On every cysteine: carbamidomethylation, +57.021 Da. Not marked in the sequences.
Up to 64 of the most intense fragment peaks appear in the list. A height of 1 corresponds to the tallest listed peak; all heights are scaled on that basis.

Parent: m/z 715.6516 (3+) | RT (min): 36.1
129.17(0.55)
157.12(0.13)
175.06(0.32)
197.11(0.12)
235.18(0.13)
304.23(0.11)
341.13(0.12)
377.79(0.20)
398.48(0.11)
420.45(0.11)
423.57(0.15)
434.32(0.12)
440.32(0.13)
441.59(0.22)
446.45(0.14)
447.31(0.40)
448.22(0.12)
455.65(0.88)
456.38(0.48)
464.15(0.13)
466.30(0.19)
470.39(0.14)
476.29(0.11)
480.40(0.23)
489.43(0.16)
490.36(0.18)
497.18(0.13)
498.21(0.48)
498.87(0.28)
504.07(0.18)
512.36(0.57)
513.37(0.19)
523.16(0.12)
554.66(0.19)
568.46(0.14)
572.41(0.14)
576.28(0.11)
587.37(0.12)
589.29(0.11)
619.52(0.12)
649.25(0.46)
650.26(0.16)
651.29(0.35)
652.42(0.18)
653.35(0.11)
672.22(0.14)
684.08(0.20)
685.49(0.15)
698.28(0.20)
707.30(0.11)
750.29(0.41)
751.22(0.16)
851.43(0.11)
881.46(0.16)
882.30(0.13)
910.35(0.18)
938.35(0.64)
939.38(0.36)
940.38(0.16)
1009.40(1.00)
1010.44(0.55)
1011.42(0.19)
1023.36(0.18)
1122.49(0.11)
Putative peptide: GVMM[+15.9949]HHSNLIAGMTGQCER
ID confidence: 0.55
Not ruled out: GVM[+15.9949]MHHSNLIAGMTGQCER (confidence 0.45)
The doubt is over which residue is modified.
Protein: Long-chain-fatty-acid--CoA ligase 4 (ACSL4, O60488); Position in protein: 287-305; Observed mass: 2143.933 Da
Fragment annotation for the first candidate: 129.17 = a2, 157.12 = b2, 175.06 = y1, 304.23 = y2, 455.65 = b8²⁺, 464.15 = y3, 512.36 = b9²⁺, 649.25 = y5, 650.26 = y5 isotope, 698.28 = b13²⁺, 750.29 = y6, 751.22 = y6 isotope, 881.46 = y7, 910.35 = b8, 938.35 = y8, 939.38 = y8 isotope, 1009.40 = y9, 1010.44 = y9 isotope, 1023.36 = b9, 1122.49 = y10

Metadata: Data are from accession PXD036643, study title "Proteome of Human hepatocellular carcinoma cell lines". Sample: Homo sapiens. Cells lysed in T-PER with sonication, FASP trypsin digestion, high-pH reversed-phase tip fractionation into six fractions; nanoLC C18 80-min gradient on Orbitrap Fusion Lumos, DDA with HCD and ion-trap MS2. Sample details: run type: fraction series; strain: HCCLM3; material: cultured cells; health: hepatocellular carcinoma; medium: DMEM with 10% fetal bovine serum; extract: whole-cell lysate tryptic peptides, high-pH reversed-phase fractionated; fraction: 6. Proteolysis: trypsin. Dissociation method: HCD. Fragment tolerance: 0.5 m/z.